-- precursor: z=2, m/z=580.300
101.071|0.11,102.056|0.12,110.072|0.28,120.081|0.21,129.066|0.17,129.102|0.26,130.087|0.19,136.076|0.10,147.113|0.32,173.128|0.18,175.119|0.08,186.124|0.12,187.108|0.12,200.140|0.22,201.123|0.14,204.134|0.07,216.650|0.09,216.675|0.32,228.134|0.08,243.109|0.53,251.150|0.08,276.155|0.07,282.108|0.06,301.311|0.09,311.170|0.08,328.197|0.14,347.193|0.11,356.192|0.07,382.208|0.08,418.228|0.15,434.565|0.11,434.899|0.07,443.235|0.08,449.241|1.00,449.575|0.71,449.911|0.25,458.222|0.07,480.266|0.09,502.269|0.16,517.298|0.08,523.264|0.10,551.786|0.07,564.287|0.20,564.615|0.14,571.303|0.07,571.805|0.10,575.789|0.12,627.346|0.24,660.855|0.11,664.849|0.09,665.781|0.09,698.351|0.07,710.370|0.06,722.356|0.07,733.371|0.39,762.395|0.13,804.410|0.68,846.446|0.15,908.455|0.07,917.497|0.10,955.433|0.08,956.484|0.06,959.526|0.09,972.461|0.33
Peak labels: 147.113 y1 +K, 276.155 y2 +E, 347.193 y3 +A, 418.228 y4 +A, 517.298 y5 +V, 733.371 y7 +SE, 804.410 y8 +A, 917.497 y9 +I, 551.786 y11^2 +AN, 129.066 b2 +GA, 243.109 b3 +N, 356.192 b4 +I, 129.102 y1-18, 130.087 y1-17, 101.071 a2, 328.197 a4, 102.056 immonium E
Top candidate: GANIASEVAAEK
Reliability: 99%
Also possible: -
Theoretical neutral mass: 1158.5881 Da
Backbone bonds with an ion: 10 of 11
Observed mass: 1158.585 Da
Termini: one end was not made by the enzyme

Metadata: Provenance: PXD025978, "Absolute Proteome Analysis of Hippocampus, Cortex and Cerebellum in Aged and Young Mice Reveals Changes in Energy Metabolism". Organism: Mus musculus. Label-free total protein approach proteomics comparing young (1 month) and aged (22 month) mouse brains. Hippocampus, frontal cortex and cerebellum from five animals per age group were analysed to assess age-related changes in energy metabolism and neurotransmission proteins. Brain regions lysed in SDS; MED FASP digestion with LysC then trypsin without cysteine alkylation; LC-MS/MS on Q Exactive HF; MaxQuant analysis with total protein approach quantification. Experimental condition: strain: C57BL/10J; extract: SDS lysate, MED FASP LysC and trypsin digest. Proteolysis was carried out with trypsin. Acquisition: HCD on Q Exactive HF.